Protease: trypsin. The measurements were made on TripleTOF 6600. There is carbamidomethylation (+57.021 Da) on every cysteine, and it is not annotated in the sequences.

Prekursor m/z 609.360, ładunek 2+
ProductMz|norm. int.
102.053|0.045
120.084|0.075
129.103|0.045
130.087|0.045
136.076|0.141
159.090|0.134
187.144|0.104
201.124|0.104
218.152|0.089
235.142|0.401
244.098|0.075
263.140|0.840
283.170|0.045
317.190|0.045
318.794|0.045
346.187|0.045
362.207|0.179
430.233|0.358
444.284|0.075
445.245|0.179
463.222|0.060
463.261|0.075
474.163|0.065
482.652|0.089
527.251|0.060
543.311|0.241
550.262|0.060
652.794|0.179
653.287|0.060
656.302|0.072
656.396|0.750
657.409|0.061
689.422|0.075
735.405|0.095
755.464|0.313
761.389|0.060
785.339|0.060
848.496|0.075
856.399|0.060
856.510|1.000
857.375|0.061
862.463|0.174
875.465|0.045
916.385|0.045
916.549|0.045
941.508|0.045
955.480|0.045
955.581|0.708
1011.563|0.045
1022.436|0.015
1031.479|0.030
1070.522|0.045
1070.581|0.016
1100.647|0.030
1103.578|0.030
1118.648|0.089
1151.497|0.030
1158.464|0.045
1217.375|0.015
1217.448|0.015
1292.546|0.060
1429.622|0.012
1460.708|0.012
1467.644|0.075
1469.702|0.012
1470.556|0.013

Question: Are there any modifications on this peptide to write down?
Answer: No modification to report.

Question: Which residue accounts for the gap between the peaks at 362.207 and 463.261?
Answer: The interval measures 101.054 and matches threonine (T), residue mass 101.048.

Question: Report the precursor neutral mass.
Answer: The calculation (m/z − 1.00728) × 2 returns 1216.705 Da.

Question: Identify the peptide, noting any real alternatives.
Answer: VYVTVLLPDAK
Conf.: 99%
Runners-up: none close

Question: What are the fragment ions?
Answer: {"129.103": "y1-H2O", "130.087": "y1-NH3", "136.076": "imm Y", "201.124": "y2-NH3", "218.152": "y2", "235.142": "a2", "263.140": "b2", "362.207": "b3", "430.233": "y4", "445.245": "b4-H2O", "463.261": "b4", "543.311": "y5", "656.396": "y6", "657.409": "b6-H2O", "755.464": "y7", "856.510": "y8", "955.581": "y9", "1100.647": "y10-H2O", "1118.648": "y10"}

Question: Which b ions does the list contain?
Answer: b2, b3 and b4.

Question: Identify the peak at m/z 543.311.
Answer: m/z 543.311 = y5; the last 5 residues (LPDAK), charge 1+.

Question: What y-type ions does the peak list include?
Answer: y2, y4, y5, y6, y7, y8, y9 and y10.

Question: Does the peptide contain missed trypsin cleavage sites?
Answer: Zero.